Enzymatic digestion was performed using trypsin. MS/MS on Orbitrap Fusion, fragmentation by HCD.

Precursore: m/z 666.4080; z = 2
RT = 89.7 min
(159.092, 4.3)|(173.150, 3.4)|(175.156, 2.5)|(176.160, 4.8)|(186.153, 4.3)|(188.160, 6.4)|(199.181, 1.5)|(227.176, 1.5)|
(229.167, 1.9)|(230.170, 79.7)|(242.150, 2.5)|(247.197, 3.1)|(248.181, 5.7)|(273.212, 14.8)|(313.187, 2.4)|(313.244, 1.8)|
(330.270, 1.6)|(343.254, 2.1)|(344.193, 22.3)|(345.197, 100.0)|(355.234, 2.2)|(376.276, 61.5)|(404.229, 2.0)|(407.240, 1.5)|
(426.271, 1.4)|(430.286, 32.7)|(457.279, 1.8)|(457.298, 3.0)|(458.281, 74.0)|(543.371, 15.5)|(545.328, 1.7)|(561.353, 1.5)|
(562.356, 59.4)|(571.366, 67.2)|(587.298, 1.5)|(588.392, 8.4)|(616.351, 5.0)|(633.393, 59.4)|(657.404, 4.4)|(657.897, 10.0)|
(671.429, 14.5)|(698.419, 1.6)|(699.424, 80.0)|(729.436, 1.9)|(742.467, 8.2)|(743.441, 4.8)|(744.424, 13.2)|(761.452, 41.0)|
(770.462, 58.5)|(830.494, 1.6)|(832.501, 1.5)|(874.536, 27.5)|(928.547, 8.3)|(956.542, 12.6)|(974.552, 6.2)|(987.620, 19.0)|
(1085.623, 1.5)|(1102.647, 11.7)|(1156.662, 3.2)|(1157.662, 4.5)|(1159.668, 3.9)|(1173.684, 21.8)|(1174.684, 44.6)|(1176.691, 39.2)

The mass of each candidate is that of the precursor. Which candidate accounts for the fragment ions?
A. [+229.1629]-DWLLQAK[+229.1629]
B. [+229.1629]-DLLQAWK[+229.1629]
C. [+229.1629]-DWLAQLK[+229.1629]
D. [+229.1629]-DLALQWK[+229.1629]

B; [+229.1629]-DLLQAWK[+229.1629].

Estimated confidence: 99%
Peak assignments:
- 376.276: y1+
- 562.356: y2+
- 633.393: y3+
- 761.452: y4+
- 874.536: y5+
- 987.620: y6+
- 345.197: b1+
- 458.281: b2+
- 571.366: b3+
- 699.424: b4+
- 770.462: b5+
- 956.542: b6+
- 545.328: y2-NH3+
- 743.441: y4-H2O+
- 744.424: y4-NH3+
- 430.286: a2+
- 543.371: a3+
- 671.429: a4+
- 742.467: a5+
- 928.547: a6+
- 657.404: parent-H2O++
- 657.897: parent-NH3++
- 199.181: int LL-CO
- 227.176: int LL
- 242.150: int LQ
- 313.187: int LQA
- 355.234: int LLQ
- 426.271: int LLQA
- 159.092: Imm-W
- 230.170: cleaved tag